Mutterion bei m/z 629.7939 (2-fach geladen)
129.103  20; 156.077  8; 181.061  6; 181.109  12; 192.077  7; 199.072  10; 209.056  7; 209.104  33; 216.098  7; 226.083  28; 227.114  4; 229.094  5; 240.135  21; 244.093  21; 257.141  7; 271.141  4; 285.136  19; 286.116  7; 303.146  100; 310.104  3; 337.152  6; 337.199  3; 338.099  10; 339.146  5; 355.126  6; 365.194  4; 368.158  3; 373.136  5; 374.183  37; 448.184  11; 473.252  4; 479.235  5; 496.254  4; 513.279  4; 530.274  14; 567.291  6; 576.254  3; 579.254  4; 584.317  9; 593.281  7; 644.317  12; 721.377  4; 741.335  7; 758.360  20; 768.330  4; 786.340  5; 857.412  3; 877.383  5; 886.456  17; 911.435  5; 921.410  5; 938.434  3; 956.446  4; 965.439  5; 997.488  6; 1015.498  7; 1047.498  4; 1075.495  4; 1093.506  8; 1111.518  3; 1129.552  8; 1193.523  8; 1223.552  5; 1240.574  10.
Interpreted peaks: y2+ 303.146, y3+ 374.183, int. AH 209.104, b2-H2O+ 226.083, b2+ 244.093, y7+ 758.360, y2-H2O+ 285.136, y8+ 886.456, y5+ 530.274, int. AH-CO 181.109, y6+ 644.317, b10+ 1093.506, int. NNG 286.116, y9+ 1015.498, y7-NH3+ 741.335, a2+ 216.098, b3-H2O+ 355.126, y9-H2O+ 997.488, b3+ 373.136, b7+ 786.340, int. NN 229.094, int. GVAH 365.194, b9+ 956.446, y4+ 473.252, b10-H2O+ 1075.495, int. NGV 271.141, b7-H2O+ 768.330, b9-H2O+ 938.434
Suggested sequence: ENEKNNGVAHF, almost certain
PTMs: none | Molecular formula: C53H79N17O19 | Intensity explained: 63% | Protein: Cytochrome b-c1 complex subunit 1, mitochondrial (ucr-1, P98080) | Position in protein: 72-82 | Taxon: Caenorhabditis elegans | Neutral mass: 1257.573 Da | Residues the ladder does not order: E1-N2

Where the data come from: The sample material stems from Caenorhabditis elegans. Recorded for this sample: strain: syp-4::ha(ie29); gfp::cosa-1(meIs8); genotype: HA-tagged SYP-4, GFP-tagged COSA-1; material: meiotic nuclei from germline; time: young adult (48 hours after L1); medium: peptone-enriched nematode growth medium with E. coli OP50; treatment: bait: anti-HA antibody (SYP-4::HA); extract: anti-HA immunoprecipitation, in-gel digestion. Proteins were proteolysed with chymotrypsin.